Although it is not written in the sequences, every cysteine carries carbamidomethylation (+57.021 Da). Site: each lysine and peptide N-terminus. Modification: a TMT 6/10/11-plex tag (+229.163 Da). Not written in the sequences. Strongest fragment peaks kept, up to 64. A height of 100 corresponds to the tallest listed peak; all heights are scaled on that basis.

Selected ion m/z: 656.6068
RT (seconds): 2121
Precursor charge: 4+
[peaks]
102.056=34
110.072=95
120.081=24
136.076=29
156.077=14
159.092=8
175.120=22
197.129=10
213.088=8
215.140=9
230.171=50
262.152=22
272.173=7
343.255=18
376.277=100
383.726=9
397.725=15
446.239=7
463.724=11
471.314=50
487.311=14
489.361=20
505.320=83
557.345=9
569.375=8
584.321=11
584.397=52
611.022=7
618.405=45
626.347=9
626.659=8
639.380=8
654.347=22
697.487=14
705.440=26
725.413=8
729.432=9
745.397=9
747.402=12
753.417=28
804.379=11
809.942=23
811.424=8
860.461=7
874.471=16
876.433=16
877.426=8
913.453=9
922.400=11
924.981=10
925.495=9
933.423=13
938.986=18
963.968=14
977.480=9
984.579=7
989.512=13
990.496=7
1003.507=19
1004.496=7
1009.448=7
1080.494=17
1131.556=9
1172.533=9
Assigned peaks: 376.277 (y1); 505.320 (y2); 618.405 (y3); 913.453 (y13^2+); 963.968 (y14^2+); 343.255 (b1); 471.314 (b2); 584.397 (b3); 697.487 (b4); 639.380 (b9^2+); 809.942 (b12^2+); 874.471 (b13^2+); 938.986 (b14^2+); 1003.507 (b15^2+); 487.311 (y2-H2O); 729.432 (y4-H2O); 197.129 (int(LT-H2O)); 215.140 (int(LT)); 102.056 (E immonium); 110.072 (H immonium); 230.171 (whole tag)
Peptide: LQLLTGEHRPEDEEELEK (high, 99%)
Modifications: only the fixed ones
Intensity explained: 56%
Cleavages seen: 12 of 17
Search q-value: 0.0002
Observed mass: 2622.398 Da
Order not fixed by the main ion series: G6-R9, P10-D12

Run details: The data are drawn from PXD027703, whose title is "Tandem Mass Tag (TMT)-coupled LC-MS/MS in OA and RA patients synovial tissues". Organism(s): Homo sapiens. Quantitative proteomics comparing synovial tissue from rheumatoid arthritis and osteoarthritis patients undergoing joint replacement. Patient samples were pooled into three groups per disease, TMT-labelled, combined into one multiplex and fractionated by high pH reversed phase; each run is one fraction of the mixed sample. The sample: run type: fraction series; material: synovial tissue; mixed groups: rheumatoid arthritis pools and osteoarthritis pools; extract: high pH reversed-phase peptide fraction. Digestion enzyme: trypsin. Data were collected with HCD fragmentation on Q Exactive.